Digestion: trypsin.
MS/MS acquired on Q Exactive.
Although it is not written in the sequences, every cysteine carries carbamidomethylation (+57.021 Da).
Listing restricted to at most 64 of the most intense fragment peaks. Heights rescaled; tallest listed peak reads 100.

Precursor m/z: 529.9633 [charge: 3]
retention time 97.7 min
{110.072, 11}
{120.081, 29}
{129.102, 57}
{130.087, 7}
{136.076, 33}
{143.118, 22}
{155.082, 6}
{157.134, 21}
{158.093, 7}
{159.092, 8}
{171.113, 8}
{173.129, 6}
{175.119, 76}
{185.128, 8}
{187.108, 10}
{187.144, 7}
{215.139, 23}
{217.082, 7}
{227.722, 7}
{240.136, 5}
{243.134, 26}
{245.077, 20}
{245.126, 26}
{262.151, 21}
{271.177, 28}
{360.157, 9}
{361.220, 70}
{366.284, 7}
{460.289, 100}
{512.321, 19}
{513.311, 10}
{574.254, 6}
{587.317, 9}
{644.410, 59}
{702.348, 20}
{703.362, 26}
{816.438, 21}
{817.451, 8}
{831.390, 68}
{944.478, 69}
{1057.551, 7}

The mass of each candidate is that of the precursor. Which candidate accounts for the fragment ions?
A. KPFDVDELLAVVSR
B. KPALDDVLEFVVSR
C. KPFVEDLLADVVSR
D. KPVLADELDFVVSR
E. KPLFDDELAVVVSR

A, sequence KPFDVDELLAVVSR. Tally of matched b and y ions: 10 for A, 4 for B, 4 for C, 4 for D and 4 for E.

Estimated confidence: 99%
Assigned peaks: 175.119 is y(1); 262.151 is y(2); 361.220 is y(3); 460.289 is y(4); 644.410 is y(6); 587.317 is b(5); 702.348 is b(6); 831.390 is b(7); 944.478 is b(8); 1057.551 is b(9); 158.093 is y(1)-NH3; 245.126 is y(2)-NH3; 513.311 is y(5)-H2O; 143.118 is int(AV-CO); 157.134 is int(LA-CO); 171.113 is int(AV); 185.128 is int(LA); 187.108 is int(VS); 215.139 is int(EL-CO); 217.082 is int(DE-CO); 243.134 is int(EL); 245.077 is int(DE); 360.157 is int(PFD); 574.254 is int(PFDVD); 120.081 is immonium F